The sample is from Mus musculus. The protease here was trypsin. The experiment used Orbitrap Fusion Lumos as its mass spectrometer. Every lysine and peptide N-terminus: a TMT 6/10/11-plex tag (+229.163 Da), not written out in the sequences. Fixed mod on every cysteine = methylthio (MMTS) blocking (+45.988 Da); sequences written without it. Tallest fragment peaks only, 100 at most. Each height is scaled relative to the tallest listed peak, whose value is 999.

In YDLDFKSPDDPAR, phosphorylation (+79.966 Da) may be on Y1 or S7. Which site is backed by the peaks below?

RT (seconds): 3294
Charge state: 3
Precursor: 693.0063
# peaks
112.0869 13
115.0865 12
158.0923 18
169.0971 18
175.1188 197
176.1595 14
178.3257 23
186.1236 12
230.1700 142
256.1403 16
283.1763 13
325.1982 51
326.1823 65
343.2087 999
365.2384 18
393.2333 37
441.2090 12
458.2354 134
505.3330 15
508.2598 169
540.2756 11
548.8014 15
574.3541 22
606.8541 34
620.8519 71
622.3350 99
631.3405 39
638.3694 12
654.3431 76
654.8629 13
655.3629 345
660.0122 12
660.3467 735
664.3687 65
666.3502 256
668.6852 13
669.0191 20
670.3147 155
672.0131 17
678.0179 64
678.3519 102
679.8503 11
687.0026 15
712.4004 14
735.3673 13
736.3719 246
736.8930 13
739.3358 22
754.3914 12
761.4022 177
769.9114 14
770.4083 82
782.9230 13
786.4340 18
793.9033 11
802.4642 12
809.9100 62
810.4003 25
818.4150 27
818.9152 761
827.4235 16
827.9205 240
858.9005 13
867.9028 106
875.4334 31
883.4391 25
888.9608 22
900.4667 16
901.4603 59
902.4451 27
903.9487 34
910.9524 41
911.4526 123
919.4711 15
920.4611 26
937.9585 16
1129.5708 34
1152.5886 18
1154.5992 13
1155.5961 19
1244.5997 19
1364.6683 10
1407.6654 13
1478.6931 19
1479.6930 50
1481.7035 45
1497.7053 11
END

The site is S7: YDLDFKS[+79.9663]PDDPAR. The ions b2 at 508.2598, b6^2+ at 620.8519 and b4 at 736.3719 fit S7 and not Y1.

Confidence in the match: 99%
Interpreted peaks: 343.21 (y3) | 818.92 (b10-H3PO4^2+) | 660.35 (parent-H3PO4^3+) | 655.36 (b7-H3PO4^2+) | 736.37 (b4) | 175.12 (y1) | 761.40 (b9-H3PO4^2+) | 508.26 (b2) | 670.31 (y6) | 230.17 (intact tag) | 458.24 (y4) | 867.90 (b10^2+) | 622.34 (y9-H3PO4^2+) | 620.85 (b6^2+) | 326.18 (y3-NH3) | 325.20 (y3-H2O) | 393.23 (b1) | 883.44 (b5) | 739.34 (y7-H3PO4) | 169.10 (internal PA) | 158.09 (y1-NH3) | 365.24 (a1) | 548.80 (y8-H3PO4^2+) | 505.33 (internal FK) | 687.00 (parent-H2O^3+) | 112.09 (imm(R-NH3)) | 858.90 (b10-H2O^2+) | 441.21 (y4-NH3) | 679.85 (y10-H3PO4^2+) | 793.90 (y12-H3PO4^2+)